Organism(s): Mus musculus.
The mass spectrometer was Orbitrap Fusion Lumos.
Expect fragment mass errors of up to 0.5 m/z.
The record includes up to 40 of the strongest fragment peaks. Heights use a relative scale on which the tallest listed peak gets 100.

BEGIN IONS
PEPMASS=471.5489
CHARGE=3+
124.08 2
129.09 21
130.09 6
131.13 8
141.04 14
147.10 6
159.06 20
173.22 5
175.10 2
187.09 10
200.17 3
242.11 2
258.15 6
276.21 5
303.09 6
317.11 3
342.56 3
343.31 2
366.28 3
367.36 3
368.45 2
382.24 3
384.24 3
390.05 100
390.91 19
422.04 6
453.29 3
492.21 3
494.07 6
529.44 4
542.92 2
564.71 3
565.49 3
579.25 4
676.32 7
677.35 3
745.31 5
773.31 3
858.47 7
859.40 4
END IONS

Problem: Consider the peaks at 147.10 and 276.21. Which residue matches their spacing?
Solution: The spacing comes out at 129.11. That corresponds to glutamate (E), residue mass 129.04.

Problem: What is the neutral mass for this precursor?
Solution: Mass (neutral) 1411.625 Da, computed as (m/z − 1.00728) × 3.

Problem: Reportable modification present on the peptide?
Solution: Yes, modified as follows: phosphorylation on S7.

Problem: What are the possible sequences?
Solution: GEAAKLS[Phospho]PSSEEK, very high

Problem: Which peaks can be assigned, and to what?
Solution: 129.09 is y1-H2O, 147.10 is y1, 159.06 is a2, 187.09 is b2, 276.21 is y2, 492.21 is y4, 529.44 is y10-H3PO4++, 542.92 is y9++, 564.71 is y11-H3PO4++, 579.25 is y5, 676.32 is y6, 677.35 is y6 isotope, 745.31 is y7-H3PO4, 858.47 is y8-H3PO4, 859.40 is y8-H3PO4 isotope